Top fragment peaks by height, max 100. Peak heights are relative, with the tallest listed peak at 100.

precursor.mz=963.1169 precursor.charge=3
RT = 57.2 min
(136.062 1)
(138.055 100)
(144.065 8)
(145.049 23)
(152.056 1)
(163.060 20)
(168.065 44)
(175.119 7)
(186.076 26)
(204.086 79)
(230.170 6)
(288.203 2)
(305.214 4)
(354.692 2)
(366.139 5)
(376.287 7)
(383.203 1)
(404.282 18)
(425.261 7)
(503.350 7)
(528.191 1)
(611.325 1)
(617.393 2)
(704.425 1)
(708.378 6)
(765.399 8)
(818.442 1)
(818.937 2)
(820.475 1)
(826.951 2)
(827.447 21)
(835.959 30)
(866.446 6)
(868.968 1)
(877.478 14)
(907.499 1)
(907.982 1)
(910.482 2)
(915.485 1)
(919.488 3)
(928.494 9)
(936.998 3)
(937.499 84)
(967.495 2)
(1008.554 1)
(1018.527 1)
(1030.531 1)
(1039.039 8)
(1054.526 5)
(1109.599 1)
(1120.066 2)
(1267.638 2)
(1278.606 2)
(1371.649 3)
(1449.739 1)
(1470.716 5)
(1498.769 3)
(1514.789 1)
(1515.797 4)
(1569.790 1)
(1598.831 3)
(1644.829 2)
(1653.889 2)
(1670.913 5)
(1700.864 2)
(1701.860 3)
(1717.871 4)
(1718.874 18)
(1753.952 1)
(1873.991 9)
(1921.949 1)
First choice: (tmtpro)-VVN(HexNAc2Hex5)STTGPGEHLR [90%]
Modifications: a TMTpro tag on the N-terminus and an N-glycan of composition HexNAc2Hex5 on N3
Chemical formula: C111[13C]7H196N22[15N]2O58
Calculated monoisotopic mass: 2886.3301 Da
Share of listed intensity explained: 74%
Bond coverage: 11 of 12
Source protein: Thrombospondin-1 (THBS1, P07996)
Measured neutral mass: 2886.329 Da
Assigned peaks:
ox HexNAc fragment	138.06
ox HexNAc fragment	144.07
ox HexNAc-2H2O	168.07
y_1	175.12
ox HexNAc-H2O	186.08
ox HexNAc	204.09
y_2	288.20
cleaved tag	305.21
y_6 2+	354.69
ox HexHexNAc	366.14
a_1	376.29
y_7 2+	383.20
b_1	404.28
y_3	425.26
b_2	503.35
ox Hex2HexNAc	528.19
y_5	611.33
b_3	617.39
b_4	704.43
y_6	708.38
y_7	765.40
Y0 2+	835.96
y_8	866.45
Y1 2+	937.50
y_9	967.50
Y2 2+	1039.04
y_10	1054.53
Y3 2+	1120.07
y_12	1267.64
Y0	1670.91
Y1	1873.99

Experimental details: This one is from Homo sapiens. Proteins were cut into peptides with trypsin. The fragmentation method was HCD, and the measurements were made on Orbitrap Exploris 480.